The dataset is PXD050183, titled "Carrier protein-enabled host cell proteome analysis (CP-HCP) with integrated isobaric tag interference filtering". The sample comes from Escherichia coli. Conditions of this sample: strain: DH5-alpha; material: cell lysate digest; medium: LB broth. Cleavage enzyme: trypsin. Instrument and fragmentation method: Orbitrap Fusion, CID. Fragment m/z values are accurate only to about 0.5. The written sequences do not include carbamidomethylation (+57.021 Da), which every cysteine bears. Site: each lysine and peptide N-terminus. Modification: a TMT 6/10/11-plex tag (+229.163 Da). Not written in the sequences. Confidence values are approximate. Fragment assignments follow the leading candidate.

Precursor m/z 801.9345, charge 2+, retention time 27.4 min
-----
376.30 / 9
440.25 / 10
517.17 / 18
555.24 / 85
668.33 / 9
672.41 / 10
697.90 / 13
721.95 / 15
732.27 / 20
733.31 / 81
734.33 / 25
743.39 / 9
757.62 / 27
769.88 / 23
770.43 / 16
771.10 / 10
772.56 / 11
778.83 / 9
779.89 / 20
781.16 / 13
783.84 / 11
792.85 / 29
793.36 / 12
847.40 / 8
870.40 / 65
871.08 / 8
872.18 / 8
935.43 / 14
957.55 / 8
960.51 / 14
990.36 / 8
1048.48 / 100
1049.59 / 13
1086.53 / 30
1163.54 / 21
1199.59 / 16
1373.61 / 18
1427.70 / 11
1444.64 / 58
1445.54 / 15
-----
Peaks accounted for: [(517.17, "y4"), (733.31, "y6"), (935.43, "y8"), (1048.48, "y9"), (1163.54, "y10"), (440.25, "b2"), (555.24, "b3"), (668.33, "b4"), (870.40, "b6"), (957.55, "b7"), (1086.53, "b8"), (1199.59, "b9"), (792.85, "p-H2O++"), (734.33, "y6 M+1"), (1049.59, "y9 M+1")]
Candidate: PIDISDSELTQR (0.99)
Theoretical neutral mass: 1601.8464 Da
Precursor mass error: +5.0 ppm
Matched intensity: 58%
Cleavages seen: 7 of 11
Protein's organism: Escherichia coli